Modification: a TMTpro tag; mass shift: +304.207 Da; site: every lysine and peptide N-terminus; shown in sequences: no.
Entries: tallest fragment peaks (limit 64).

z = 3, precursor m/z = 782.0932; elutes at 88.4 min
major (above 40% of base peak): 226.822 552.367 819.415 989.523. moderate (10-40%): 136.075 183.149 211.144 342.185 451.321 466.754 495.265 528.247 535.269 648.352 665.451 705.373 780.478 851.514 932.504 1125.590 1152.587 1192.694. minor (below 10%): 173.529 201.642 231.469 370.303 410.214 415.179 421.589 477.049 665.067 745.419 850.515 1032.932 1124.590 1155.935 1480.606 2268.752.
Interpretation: DDLGNLGYPLMADLTK
Confidence: firm
Other possibilities: none
Bonds covered: 12 of 15 | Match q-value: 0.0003 | Protein: Thioredoxin peroxidase (Bd3525, Q6MHL7) | Location: 86-101 | Measured neutral mass: 2343.258 Da
Assignments: imm(Y) at 136.075 | internal-PL-CO at 183.149 | internal-PL at 211.144 | internal-PLM at 342.185 | y1 at 451.321 | internal-PLMAD at 528.247 | b2 at 535.269 | y2 at 552.367 | b3 at 648.352 | y3 at 665.451 | b4 at 705.373 | y4 at 780.478 | b5 at 819.415 | y5 at 851.514 | b6 at 932.504 | b7 at 989.523 | a8 at 1124.590 | a8 isotope at 1125.590 | b8 at 1152.587 | y8 at 1192.694

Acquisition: The sample material stems from Bdellovibrio bacteriovorus HD100. The sample: strain: HD100 and K-12 MG1655; material: cell pellet; genotype: wild type; medium: Ca/HEPES buffer. Digestion was done with trypsin. Run on Orbitrap Fusion Lumos.